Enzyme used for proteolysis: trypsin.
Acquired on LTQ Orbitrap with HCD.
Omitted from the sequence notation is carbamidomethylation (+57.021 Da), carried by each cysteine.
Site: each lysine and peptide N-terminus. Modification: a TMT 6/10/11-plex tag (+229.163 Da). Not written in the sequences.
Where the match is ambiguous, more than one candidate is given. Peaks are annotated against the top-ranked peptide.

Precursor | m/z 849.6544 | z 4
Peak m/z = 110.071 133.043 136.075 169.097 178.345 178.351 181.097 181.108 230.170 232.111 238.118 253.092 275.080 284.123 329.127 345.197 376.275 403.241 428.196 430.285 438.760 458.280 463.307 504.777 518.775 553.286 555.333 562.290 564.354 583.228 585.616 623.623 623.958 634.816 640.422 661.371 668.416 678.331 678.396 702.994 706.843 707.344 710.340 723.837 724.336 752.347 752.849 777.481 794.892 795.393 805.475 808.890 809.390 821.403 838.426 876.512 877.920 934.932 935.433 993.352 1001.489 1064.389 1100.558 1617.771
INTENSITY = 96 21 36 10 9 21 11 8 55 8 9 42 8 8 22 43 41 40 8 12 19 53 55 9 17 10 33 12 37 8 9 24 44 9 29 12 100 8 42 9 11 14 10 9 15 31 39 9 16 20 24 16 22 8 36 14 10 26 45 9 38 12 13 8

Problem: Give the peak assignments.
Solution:
668.416,b4+
110.071,immonium H
230.170,intact tag
463.307,y2+
458.280,b2+
935.433,b14++ isotope
623.958,b14+++ isotope
345.197,b1+
678.396,y4+
253.092,internal HD
376.275,y1+
403.241,b5++
752.849,b11++ isotope
1001.489,y6+
564.354,y3+
136.075,immonium Y
838.426,y5+
555.333,b3+
752.347,b11++
640.422,a4+
934.932,b14++
805.475,b5+
623.623,b14+++
329.127,internal PAC
809.390,b12++ isotope
133.043,immonium C(cam)
438.760,b6++
518.775,b7++
808.890,b12++
724.336,b10++ isotope
707.344,y10-NH3++
876.512,b6+
1100.558,y7+
430.285,a2+
562.290,b8++
661.371,y4-NH3+
706.843,y10-H2O++
169.097,internal PA
553.286,b8-H2O++
634.816,b9-H2O++
777.481,a5+
723.837,b10++
428.196,internal PACV
275.080,internal CN
821.403,y5-NH3+
284.123,internal DPA

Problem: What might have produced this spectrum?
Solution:
1) DLPIHACSYCGIHDPACVVYCNTSK 99%

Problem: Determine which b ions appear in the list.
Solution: b1, b2, b3, b4, b5, b6, b7, b8, b10, b11, b12 and b14.